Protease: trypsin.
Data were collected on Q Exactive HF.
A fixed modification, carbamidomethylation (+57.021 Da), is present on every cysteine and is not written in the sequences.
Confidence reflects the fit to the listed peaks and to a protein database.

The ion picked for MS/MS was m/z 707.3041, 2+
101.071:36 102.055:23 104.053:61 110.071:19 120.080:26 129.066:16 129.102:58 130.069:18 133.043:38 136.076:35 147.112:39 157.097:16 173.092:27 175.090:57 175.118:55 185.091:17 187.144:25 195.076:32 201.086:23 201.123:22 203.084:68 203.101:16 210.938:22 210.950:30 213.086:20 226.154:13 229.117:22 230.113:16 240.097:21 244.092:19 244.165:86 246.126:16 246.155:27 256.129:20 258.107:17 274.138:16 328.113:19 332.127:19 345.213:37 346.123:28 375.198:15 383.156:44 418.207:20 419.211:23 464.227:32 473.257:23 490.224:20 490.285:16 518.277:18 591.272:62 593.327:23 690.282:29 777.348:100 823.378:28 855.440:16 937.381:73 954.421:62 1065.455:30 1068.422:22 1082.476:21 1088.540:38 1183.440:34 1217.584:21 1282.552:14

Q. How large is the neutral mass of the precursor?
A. 1412.594 Da, calculated as (m/z − 1.00728) × 2.

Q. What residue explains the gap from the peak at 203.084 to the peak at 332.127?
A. Here the gap is 129.043, a match for glutamate (E) with its residue mass of 129.043.

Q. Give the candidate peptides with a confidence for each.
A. MAEQMDDTFTPK (confidence 0.99)

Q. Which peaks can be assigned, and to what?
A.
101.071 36 immonium Q
102.055 23 immonium E
104.053 61 immonium M
110.071 19 ?
120.080 26 immonium F
129.066 16 ?
129.102 58 y1-H2O
130.069 18 ?
133.043 38 ?
136.076 35 ?
147.112 39 y1
157.097 16 ?
173.092 27 ?
175.090 57 a2
175.118 55 ?
185.091 17 ?
187.144 25 ?
195.076 32 ?
201.086 23 ?
201.123 22 ?
203.084 68 b2
203.101 16 ?
210.938 22 ?
210.950 30 ?
213.086 20 ?
226.154 13 y2-H2O
229.117 22 ?
230.113 16 ?
240.097 21 ?
244.092 19 ?
244.165 86 y2
246.126 16 ?
246.155 27 ?
256.129 20 ?
258.107 17 ?
274.138 16 ?
328.113 19 ?
332.127 19 b3
345.213 37 y3
346.123 28 ?
375.198 15 ?
383.156 44 ?
418.207 20 ?
419.211 23 ?
464.227 32 ?
473.257 23 ?
490.224 20 ?
490.285 16 ?
518.277 18 ?
591.272 62 ?
593.327 23 y5
690.282 29 ?
777.348 100 ?
823.378 28 y7
855.440 16 ?
937.381 73 ?
954.421 62 y8
1065.455 30 y9-NH3
1068.422 22 ?
1082.476 21 y9
1088.540 38 ?
1183.440 34 ?
1217.584 21 ?
1282.552 14 y11

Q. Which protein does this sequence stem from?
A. Uncharacterized protein LOC116292757 (LOC116292757, A0A6P8HHW8, Actinia tenebrosa), residues 663 to 674.

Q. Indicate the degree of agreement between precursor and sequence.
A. The calculated m/z is 707.3049, so the error is -1.1 ppm.